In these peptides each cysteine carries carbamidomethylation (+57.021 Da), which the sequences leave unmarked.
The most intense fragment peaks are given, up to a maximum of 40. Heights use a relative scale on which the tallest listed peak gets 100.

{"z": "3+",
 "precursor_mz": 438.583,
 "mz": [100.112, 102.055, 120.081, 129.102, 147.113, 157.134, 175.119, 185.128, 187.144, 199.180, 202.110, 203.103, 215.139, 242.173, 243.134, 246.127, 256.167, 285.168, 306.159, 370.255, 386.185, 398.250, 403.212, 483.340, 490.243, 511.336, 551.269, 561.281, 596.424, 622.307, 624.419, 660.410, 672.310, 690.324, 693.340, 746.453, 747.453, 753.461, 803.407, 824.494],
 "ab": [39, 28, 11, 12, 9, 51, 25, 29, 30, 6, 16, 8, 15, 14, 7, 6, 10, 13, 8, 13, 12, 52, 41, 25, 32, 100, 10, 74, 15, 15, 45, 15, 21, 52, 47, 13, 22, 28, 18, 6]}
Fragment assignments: 175.12 is y1, 285.17 is b2, 398.25 is b3, 511.34 is b4, 624.42 is b5, 753.46 is b6, 370.26 is a3, 483.34 is a4, 596.42 is a5, 102.06 is imm E
Best hit: QRLILEQQER picked at isotope +1 (0.65)
Observed mass: 1312.727 Da (M+1 peak)

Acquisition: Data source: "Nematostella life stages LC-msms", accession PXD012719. The sample was prepared from Nematostella vectensis. Peptides were generated by digestion with trypsin. Measured on Q Exactive. Fragment m/z values are singly charged equivalents where a charge could be assigned, and as recorded otherwise.